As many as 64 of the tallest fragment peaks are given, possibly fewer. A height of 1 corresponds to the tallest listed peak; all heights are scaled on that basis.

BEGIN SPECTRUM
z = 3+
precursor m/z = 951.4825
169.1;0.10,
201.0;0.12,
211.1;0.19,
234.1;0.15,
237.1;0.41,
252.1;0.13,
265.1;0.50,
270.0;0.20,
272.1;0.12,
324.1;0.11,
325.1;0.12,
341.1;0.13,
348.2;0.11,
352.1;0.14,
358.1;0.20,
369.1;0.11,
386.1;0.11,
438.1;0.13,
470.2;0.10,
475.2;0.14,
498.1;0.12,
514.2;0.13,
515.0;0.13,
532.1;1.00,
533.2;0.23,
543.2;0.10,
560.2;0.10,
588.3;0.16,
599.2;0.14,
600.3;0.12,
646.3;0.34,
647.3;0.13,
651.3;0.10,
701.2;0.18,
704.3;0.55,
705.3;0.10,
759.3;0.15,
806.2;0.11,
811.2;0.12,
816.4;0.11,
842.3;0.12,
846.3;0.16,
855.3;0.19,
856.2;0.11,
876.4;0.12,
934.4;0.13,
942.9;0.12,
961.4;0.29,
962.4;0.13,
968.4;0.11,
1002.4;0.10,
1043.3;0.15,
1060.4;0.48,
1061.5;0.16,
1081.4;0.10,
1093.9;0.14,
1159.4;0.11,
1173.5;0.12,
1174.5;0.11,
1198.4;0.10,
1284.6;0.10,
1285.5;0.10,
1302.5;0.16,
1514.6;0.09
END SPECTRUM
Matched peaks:
234.1,y2 +SK
348.2,y3 +N
532.1,y5 +PS
646.3,y6 +N
759.3,y7 +L
846.3,y8 +S
961.4,y9 +D
1060.4,y10 +V
1173.5,y11 +I
651.3,y12++ +Q
265.1,b2 +TY
475.2,b4 +LP
588.3,b5 +I
701.2,b6 +I
514.2,y5-H2O
1284.6,y12-NH3
237.1,a2
533.2,y5 iso1
647.3,y6 iso1
962.4,y9 iso1
1061.5,y10 iso1
1174.5,y11 iso1
Suggested sequence: TYLPIINGEYTNTAQIVDSLNPSNSK, 0.99
Mods: none
Precursor mass error: +0.6 ppm
Bonds covered: 14 of 25
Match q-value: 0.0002
Taxon: Trichodesmium erythraeum

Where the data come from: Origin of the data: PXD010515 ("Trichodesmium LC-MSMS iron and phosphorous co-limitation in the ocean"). Sample source (organism): Trichodesmium erythraeum IMS101. The sample: strain: IMS101. Proteolysis: trypsin. Mass spectrometer used: Orbitrap Fusion. Low-resolution MS/MS; allow 0.5 m/z on fragment masses.